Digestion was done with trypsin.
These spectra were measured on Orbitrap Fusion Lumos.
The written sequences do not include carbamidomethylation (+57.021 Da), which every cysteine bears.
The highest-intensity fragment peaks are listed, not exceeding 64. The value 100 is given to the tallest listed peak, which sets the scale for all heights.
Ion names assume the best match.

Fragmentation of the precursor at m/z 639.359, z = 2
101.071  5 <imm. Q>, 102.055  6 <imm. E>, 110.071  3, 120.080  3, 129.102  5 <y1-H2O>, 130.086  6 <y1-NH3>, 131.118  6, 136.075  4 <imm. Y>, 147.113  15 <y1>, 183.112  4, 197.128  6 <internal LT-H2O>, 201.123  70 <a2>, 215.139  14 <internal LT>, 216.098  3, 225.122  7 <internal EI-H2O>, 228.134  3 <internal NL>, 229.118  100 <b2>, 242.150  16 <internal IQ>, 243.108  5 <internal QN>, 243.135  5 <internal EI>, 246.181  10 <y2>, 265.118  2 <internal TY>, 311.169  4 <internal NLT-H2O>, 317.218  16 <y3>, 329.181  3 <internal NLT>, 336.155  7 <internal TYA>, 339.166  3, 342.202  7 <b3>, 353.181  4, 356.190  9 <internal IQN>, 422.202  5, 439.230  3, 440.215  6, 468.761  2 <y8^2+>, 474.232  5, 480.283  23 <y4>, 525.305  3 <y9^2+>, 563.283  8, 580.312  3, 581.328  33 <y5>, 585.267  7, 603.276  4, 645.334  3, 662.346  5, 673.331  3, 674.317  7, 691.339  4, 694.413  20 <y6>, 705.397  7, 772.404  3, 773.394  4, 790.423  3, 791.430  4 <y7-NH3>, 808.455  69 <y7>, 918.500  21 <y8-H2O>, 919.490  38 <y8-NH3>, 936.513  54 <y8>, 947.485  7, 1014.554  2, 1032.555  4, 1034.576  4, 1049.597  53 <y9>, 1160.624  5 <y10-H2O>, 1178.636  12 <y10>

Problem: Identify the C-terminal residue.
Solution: Lysine (K).

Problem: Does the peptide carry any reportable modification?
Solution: The answer is no.

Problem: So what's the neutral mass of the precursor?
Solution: 1276.703 Da, the result of (m/z minus 1.00728) times 2.

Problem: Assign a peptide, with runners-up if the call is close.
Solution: VEIQNLTYAVK
Match confidence: very strong, 99%

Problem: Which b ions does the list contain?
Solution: b2 and b3.

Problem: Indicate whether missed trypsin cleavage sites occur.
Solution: No site was missed.

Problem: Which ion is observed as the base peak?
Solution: m/z 229.118 is b2: the first 2 residues (VE), charge 1+.

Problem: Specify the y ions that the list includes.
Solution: y1, y2, y3, y4, y5, y6, y7, y8, y9 and y10.